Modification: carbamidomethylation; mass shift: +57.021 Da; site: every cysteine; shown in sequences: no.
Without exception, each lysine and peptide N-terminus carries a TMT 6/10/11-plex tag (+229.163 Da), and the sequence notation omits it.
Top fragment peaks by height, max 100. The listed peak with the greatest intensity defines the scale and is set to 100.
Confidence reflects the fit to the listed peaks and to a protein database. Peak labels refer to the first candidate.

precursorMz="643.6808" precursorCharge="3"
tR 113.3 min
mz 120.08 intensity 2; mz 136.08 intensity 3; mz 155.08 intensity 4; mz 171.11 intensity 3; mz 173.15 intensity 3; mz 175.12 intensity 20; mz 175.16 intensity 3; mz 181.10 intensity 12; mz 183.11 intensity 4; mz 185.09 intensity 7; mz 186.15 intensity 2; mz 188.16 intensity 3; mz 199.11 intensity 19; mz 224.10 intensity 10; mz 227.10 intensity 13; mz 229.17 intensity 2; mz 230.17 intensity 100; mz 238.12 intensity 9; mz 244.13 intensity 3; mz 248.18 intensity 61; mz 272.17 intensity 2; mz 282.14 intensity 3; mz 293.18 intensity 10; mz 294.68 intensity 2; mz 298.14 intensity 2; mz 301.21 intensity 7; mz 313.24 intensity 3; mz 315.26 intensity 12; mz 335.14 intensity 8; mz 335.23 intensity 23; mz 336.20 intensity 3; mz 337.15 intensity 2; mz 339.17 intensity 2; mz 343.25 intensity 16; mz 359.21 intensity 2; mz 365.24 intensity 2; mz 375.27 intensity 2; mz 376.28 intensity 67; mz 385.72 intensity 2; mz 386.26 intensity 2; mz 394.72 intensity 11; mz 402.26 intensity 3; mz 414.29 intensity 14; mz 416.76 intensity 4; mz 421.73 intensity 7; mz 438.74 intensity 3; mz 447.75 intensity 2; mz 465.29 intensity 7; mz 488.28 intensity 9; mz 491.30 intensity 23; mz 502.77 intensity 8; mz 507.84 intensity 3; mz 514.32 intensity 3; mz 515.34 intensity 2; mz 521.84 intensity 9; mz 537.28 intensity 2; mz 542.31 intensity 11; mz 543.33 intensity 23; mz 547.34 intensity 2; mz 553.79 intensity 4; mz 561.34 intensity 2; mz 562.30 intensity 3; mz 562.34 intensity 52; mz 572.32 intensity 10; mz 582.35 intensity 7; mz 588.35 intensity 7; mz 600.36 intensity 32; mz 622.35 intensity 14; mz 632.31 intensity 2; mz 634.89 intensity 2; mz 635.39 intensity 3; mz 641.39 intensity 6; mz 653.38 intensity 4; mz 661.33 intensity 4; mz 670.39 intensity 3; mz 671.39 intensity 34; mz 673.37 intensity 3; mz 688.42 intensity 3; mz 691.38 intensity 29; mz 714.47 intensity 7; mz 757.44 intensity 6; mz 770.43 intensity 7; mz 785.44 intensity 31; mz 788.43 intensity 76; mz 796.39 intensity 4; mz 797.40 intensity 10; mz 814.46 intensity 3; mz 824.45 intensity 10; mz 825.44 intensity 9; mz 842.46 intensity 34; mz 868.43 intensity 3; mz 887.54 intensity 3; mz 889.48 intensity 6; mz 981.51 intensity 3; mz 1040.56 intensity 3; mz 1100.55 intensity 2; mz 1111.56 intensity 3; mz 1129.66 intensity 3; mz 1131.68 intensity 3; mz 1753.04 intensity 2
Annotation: 376.28 y1+ +K, 491.30 y2+ +D, 562.34 y3+ +A, 691.38 y4+ +E, 788.43 y5+ +P, 394.72 y5++, 889.48 y6+ +T, 343.25 b1+ +I, 414.29 b2+ +A, 543.33 b3+ +E, 600.36 b4+ +G, 671.39 b5+ +A, 785.44 b6+ +N, 842.46 b7+ +G, 1040.56 b9+ +PT, 673.37 y4-H2O+, 770.43 y5-H2O+, 385.72 y5-H2O++, 582.35 b4-H2O+, 653.38 b5-H2O+, 824.45 b7-H2O+, 825.44 b7-NH3+, 315.26 a1+, 515.34 a3+, 757.44 a6+, 814.46 a7+, 155.08 GP internal, 171.11 PT-CO internal, 181.10 PT-H2O internal, 199.11 PT internal, 227.10 PE internal, 298.14 PEA internal, 230.17 intact tag
Interpretation: IAEGANGPTTPEADK (prob. 99%)
Mods: only the fixed ones | Calculated mass: 1928.0257 Da | Precursor mass error: -2.6 ppm | Bonds covered: 13 of 14 | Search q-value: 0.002 | Precursor neutral mass: 1928.021 Da | Peptide ends: one end was not made by the enzyme

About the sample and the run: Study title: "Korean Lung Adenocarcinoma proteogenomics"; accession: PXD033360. Sample organism: Homo sapiens. Conditions of this sample: material: lung tissue; clinical group: never-smoker lung adenocarcinoma without EGFR or ALK alteration; extract: tryptic peptides, high-pH reversed-phase fraction, global proteome; fraction: 23. Peptides were generated by digestion with trypsin. Fragmentation by HCD; spectra measured on Q Exactive.